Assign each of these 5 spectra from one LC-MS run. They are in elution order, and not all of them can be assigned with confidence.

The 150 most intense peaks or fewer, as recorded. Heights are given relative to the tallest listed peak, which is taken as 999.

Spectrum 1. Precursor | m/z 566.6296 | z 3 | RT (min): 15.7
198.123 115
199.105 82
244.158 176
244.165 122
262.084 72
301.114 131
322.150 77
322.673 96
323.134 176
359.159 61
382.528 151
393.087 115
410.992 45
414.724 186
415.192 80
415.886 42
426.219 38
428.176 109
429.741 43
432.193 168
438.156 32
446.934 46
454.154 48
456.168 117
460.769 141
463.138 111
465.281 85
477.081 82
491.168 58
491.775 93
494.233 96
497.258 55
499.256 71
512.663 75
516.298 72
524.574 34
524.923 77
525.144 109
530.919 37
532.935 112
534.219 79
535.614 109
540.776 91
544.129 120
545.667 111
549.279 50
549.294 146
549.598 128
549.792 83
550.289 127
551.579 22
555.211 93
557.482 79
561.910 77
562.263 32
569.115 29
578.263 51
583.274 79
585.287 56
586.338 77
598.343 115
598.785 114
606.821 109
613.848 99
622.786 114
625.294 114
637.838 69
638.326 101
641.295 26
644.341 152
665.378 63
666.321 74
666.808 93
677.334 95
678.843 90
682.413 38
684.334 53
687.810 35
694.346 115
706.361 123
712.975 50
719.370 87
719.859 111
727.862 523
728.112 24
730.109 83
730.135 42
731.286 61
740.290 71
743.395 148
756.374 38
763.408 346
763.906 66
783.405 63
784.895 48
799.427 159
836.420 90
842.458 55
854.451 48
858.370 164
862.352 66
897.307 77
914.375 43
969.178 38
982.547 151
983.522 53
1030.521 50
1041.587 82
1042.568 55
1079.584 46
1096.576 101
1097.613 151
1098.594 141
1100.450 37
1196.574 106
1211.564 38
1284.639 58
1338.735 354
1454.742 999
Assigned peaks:
* 244.165 = y2 +PK
* 644.341 = y5 +ERD
* 322.673 = y5^2
* 743.395 = y6 +V
* 842.458 = y7 +V
* 1097.613 = y10 +GPT
* 549.294 = y10^2
* 763.408 = y14^2
* 359.159 = b4
* 1454.742 = b14
* 727.862 = b14^2
* 1079.584 = y10-18
* 719.370 = y13-17^2
* 456.168 = b5-17
* 583.274 = b6-18
* 641.295 = b7-17
* 301.114 = int AN(deam)N
* 415.192 = int N(deam)NKG
* 549.792 = y10^2 iso1
* 763.906 = y14^2 iso1
ID: TAAN(deam)NKGPTVVERDPK, 0.45; alternatively TAANN(deam)KGPTVVERDPK, 0.10
The fragments leave the site open.

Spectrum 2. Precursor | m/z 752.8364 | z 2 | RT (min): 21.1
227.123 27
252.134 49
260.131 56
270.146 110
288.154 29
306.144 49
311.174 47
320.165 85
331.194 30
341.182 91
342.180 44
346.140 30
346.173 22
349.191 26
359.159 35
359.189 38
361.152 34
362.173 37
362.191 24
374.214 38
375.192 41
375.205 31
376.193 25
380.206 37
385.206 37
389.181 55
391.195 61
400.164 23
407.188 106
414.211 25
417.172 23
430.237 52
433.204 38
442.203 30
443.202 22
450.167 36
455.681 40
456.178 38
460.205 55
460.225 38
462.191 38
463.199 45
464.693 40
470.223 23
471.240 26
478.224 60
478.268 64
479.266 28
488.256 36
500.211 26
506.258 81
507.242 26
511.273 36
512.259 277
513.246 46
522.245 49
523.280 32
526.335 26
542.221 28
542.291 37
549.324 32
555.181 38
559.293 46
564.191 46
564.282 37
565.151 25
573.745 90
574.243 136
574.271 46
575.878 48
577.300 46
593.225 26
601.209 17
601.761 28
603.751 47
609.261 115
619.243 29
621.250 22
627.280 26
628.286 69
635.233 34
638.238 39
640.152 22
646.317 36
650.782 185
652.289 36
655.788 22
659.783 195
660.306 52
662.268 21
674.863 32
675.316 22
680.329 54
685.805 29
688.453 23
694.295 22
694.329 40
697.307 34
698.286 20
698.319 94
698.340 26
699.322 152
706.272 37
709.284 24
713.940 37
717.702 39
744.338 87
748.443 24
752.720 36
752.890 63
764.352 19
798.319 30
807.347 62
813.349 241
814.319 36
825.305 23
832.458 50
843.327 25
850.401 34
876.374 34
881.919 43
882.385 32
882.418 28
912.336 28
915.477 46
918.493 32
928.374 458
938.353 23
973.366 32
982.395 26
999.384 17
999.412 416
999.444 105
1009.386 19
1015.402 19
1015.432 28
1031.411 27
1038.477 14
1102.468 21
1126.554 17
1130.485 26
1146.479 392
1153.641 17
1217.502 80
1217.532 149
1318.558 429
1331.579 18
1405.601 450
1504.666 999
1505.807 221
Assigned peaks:
* 375.205 = y3 +AQ(deam)R
* 512.259 = y4 +H
* 627.280 = y5 +D
* 698.319 = y6 +A
* 813.349 = y7 +D
* 928.374 = y8 +D
* 464.693 = y8^2
* 999.412 = y9 +A
* 500.211 = y9^2
* 1146.479 = y10 +F
* 573.745 = y10^2
* 1217.532 = y11 +A
* 609.261 = y11^2
* 1318.558 = y12 +T
* 659.783 = y12^2
* 1405.601 = y13 +S
* 288.154 = b3 +VST
* 359.189 = b4 +A
* 506.258 = b5 +F
* 577.300 = b6 +A
* 807.347 = b8 +DD
* 1130.485 = b11 +ADH
* 455.681 = y8-18^2
* 982.395 = y9-17
* 650.782 = y12-18^2
* 694.295 = y13-18^2
* 270.146 = b3-18
* 341.182 = b4-18
* 488.256 = b5-18
* 559.293 = b6-18
* 331.194 = a4
* 478.268 = a5
* 744.338 = precursor-17^2
* 1504.666 = precursor
* 391.195 = int TAFA
* 456.178 = y8-18^2 iso1
ID: VSTAFADDADHAQ(deam)R, 0.90

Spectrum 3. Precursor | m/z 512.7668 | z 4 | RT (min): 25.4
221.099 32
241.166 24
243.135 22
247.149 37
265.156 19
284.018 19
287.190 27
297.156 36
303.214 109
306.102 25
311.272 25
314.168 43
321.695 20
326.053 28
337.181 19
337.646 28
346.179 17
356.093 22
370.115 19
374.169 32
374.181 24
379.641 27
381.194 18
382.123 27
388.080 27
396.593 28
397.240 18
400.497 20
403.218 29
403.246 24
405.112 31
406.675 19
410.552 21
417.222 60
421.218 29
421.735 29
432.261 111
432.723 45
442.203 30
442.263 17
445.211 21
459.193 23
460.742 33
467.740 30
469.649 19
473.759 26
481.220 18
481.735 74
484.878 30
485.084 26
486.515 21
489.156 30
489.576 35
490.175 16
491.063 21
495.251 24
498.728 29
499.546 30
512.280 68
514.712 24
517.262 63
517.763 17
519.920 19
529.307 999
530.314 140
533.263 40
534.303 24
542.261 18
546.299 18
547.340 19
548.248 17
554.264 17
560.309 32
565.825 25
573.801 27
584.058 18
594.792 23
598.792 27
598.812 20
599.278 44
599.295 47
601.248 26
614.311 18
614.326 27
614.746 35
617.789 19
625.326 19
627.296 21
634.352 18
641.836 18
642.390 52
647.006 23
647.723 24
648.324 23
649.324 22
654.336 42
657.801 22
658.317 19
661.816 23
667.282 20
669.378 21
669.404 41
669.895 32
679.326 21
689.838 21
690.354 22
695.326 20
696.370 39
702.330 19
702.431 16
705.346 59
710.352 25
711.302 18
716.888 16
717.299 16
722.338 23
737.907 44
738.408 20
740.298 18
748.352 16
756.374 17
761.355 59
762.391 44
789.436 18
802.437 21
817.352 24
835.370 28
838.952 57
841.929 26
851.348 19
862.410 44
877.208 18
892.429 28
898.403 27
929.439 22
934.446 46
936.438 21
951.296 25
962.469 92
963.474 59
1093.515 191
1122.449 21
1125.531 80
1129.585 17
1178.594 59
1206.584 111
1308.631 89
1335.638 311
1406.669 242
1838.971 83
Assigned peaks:
* 303.214 = y2 +KR
* 432.261 = y3 +E
* 529.307 = y4 +P
* 265.156 = y4^2
* 642.390 = y5 +I
* 321.695 = y5^2
* 421.735 = y7^2 +EA
* 669.378 = y11^2
* 737.907 = y12^2 +H
* 802.437 = y13^2 +E
* 374.169 = b3 +(pyro)-EVY
* 445.211 = b4 +A
* 711.302 = b6 +EH
* 1093.515 = b9 +RPE
* 1206.584 = b10 +L
* 1335.638 = b11 +E
* 1406.669 = b12 +A
* 625.326 = b16^3
* 594.792 = b10-18^2
* 695.326 = b12-17^2
* 346.179 = a3
* 1178.594 = a10
* 243.135 = int EL
* 314.168 = int LEA
* 530.314 = y4 iso1
* 738.408 = y12^2 iso1
ID: (pyro)-EVYAEHRPELEAIPEKR, 0.75

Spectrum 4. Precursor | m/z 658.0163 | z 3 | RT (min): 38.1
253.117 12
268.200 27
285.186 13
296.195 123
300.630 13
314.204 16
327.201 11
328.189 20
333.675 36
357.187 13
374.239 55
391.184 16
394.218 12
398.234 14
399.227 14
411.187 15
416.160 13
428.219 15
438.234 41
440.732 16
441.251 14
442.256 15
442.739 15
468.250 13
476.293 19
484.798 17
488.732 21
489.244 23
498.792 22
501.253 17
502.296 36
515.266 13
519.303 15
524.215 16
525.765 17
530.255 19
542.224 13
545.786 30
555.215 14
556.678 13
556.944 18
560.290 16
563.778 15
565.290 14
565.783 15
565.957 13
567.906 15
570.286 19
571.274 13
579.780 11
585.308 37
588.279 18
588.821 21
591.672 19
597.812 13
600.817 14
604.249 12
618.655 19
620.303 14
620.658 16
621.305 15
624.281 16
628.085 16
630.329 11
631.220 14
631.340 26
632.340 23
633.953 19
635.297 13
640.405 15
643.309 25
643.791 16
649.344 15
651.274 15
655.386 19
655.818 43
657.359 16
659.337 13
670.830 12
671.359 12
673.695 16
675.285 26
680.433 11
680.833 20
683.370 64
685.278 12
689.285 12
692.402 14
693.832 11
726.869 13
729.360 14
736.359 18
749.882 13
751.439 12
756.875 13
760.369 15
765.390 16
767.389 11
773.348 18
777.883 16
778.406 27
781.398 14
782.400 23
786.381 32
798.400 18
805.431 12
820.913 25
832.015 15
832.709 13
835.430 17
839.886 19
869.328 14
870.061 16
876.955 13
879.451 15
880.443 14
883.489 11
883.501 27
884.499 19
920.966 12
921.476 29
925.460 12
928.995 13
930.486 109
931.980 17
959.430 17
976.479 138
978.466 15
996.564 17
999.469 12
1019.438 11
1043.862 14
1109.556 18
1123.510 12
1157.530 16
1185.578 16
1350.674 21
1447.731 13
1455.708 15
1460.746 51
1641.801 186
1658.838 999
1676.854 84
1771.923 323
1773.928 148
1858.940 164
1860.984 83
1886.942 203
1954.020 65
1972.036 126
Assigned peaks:
* 374.239 = y4
* 502.296 = y5 +Q
* 631.340 = y6 +E
* 778.406 = y7 +F
* 879.451 = y8 +T
* 976.479 = y9 +D(-h2o)
* 488.732 = y9^2
* 1460.746 = y13
* 781.398 = y14^2 +T
* 1658.838 = y15 +P
* 1771.923 = y16 +L
* 1858.940 = y17 +S
* 314.204 = b3 +LSL
* 640.405 = b6 +PTK
* 883.501 = b8 +EN
* 442.256 = b8^2
* 996.564 = b9 +L
* 498.792 = b9^2
* 597.812 = b11^2 +D(-h2o)T
* 671.359 = b12^2 +F
* 835.430 = b15^2 +EQA
* 959.430 = y9-17
* 1185.578 = y11-18
* 1641.801 = y15-17
* 820.913 = y15-18^2
* 920.966 = y17-18^2
* 921.476 = y17-17^2
* 296.195 = b3-18
* 751.439 = b7-18
* 588.821 = b11-18^2
* 726.869 = b13-18^2
* 1972.036 = precursor
* 327.201 = int PTK
* 570.286 = int PTKEN
* 683.370 = int PTKENL
* 884.499 = b8 iso1
ID: LSLPTKENLD(-h2o)TFEQAVGK, 0.75; alternatively LSLPTKENLDT(-h2o)FEQAVGK, 0.15
The fragments leave the site open.

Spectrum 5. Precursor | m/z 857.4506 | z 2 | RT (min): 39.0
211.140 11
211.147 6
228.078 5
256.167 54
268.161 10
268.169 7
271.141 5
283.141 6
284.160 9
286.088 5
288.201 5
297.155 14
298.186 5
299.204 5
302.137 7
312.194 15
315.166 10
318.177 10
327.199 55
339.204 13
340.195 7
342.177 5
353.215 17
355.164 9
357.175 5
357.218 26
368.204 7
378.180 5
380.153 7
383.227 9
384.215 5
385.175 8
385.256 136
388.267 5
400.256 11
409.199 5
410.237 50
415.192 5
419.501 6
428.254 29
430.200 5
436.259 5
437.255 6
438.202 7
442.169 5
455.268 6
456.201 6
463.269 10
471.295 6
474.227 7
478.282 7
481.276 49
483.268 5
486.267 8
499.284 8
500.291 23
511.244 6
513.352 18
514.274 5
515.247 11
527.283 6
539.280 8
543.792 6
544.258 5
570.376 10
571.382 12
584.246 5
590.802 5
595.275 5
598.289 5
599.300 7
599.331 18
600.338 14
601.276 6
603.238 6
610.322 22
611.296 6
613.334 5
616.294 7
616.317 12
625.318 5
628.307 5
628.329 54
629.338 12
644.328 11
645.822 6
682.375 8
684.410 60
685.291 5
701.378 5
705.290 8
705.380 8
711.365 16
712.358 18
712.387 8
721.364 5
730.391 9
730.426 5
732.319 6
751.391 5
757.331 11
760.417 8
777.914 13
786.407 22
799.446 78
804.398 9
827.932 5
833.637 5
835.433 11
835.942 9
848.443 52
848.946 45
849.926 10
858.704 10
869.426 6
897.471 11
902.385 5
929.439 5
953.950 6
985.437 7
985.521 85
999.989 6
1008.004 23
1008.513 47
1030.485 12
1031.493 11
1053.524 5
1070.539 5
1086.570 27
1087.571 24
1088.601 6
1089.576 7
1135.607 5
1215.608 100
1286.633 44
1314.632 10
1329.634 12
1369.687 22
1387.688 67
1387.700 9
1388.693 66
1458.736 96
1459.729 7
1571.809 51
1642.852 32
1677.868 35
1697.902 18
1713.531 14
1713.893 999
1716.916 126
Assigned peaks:
* 288.201 = y2 +IR
* 385.256 = y3 +P
* 513.352 = y4 +K
* 570.376 = y5 +G
* 684.410 = y6 +N
* 799.446 = y7 +D
* 985.521 = y8 +W
* 1086.570 = y9 +T
* 543.792 = y9^2
* 1215.608 = y10 +E
* 1286.633 = y11 +A
* 1387.688 = y12 +T
* 1458.736 = y13 +A
* 1571.809 = y14 +L
* 786.407 = y14^2
* 1642.852 = y15 +A
* 256.167 = b3 +AAL
* 327.199 = b4 +A
* 428.254 = b5 +T
* 499.284 = b6 +A
* 628.329 = b7 +E
* 1030.485 = b10 +TWD
* 1329.634 = b13 +NGK
* 599.300 = y10-18^2
* 1369.687 = y12-18
* 721.364 = y13-17^2
* 777.914 = y14-17^2
* 410.237 = b5-18
* 481.276 = b6-18
* 610.322 = b7-18
* 711.365 = b8-18
* 400.256 = a5
* 471.295 = a6
* 600.338 = a7
* 848.443 = precursor-18^2
* 1713.893 = precursor
* 415.192 = int DNGK
* 848.946 = precursor-18^2 iso1
* 1031.493 = b10 iso1
* 1087.571 = y9 iso1
* 1388.693 = y12 iso1
* 1459.729 = y13 iso1
ID: AALATAETWDNGKPIR, 0.99

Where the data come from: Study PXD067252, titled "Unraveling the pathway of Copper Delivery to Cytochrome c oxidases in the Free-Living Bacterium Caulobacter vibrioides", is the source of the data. Organism(s): Caulobacter vibrioides NA1000. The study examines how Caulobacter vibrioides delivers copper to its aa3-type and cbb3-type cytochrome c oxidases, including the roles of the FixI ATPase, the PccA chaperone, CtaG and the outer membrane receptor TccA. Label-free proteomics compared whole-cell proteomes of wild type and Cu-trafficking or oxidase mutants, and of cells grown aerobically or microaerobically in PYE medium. Sample details: strain: NA1000; material: whole cells. The digest was prepared with trypsin. Instrument used: timsTOF Pro.